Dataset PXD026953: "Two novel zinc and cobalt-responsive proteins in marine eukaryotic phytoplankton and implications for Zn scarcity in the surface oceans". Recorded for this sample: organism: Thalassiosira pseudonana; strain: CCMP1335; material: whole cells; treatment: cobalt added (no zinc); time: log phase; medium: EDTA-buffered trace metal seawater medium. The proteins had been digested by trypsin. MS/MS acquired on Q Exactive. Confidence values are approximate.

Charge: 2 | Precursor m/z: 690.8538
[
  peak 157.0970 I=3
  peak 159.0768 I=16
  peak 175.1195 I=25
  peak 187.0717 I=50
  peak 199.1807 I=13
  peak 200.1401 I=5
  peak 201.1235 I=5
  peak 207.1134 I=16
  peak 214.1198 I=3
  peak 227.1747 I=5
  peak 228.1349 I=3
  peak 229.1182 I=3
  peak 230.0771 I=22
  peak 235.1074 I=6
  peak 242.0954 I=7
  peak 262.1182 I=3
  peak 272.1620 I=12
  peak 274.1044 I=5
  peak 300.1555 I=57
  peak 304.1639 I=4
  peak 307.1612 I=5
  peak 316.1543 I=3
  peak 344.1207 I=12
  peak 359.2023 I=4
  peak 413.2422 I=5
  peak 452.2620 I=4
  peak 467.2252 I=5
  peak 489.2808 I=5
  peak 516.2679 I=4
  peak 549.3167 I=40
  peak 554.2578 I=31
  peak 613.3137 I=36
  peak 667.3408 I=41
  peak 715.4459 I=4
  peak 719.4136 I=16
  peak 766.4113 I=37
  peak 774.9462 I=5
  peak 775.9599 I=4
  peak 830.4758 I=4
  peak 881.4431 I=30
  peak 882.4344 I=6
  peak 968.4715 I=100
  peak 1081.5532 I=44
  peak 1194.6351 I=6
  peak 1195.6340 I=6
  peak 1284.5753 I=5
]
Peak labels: 968.4715 -> y8 | 300.1555 -> b3 | 187.0717 -> b2 | 1081.5532 -> y9 | 667.3408 -> y5 | 766.4113 -> y6 | 554.2578 -> y4 | 881.4431 -> y7 | 175.1195 -> y1 | 159.0768 -> a2 | 199.1807 -> internal-LL-CO | 272.1620 -> a3 | 1195.6340 -> y10 isotope | 1194.6351 -> y10 | 227.1747 -> internal-LL | 201.1235 -> internal-LS | 467.2252 -> y3 | 413.2422 -> b4 | 304.1639 -> y2
First choice: GELLSDVLSYER (firm)
Mods: none
Formula: C60H97N15O22
Mass error: -0.2 ppm
Explained intensity: 68%
Backbone bonds with an ion: 10 of 11